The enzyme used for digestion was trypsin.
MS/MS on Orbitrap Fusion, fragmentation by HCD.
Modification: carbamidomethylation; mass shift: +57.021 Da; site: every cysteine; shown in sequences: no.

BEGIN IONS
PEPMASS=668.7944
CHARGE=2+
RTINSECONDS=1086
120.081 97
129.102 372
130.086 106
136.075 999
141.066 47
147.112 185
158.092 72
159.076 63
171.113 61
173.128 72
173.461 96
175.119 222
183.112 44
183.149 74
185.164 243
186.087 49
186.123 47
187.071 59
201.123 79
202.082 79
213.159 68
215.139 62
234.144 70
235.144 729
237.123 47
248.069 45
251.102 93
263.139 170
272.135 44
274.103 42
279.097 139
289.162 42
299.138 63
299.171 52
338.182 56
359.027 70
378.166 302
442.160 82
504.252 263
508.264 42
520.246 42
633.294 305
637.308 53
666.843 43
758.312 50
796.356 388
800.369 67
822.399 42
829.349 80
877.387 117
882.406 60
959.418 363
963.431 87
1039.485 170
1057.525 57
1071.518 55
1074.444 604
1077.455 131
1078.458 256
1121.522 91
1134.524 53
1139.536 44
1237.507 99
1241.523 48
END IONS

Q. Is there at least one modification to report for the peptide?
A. Modifications to report: none.

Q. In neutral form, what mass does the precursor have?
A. In daltons, 1335.574, from (m/z − 1.00728) × 2.

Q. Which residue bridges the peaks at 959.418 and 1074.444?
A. A residue mass of 115.027, that of aspartate (D), matches the observed gap of 115.026.

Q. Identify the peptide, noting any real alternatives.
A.
- VYDYYESQNR | confident, 99%

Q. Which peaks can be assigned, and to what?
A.
175.119: y1
289.162: y2
504.252: y4
633.294: y5
796.356: y6
959.418: y7
1074.444: y8
1237.507: y9
263.139: b2
378.166: b3
158.092: y1-NH3
272.135: y2-NH3
235.144: a2
251.102: internal-YD-CO
279.097: internal-YD
442.160: internal-YDY
136.075: imm. Y

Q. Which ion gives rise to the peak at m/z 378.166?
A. Identity of m/z 378.166: b3 - the first 3 residues (VYD), charge 1+.

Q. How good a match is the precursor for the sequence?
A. The theoretical m/z is 668.7938, which gives an error of +0.8 ppm.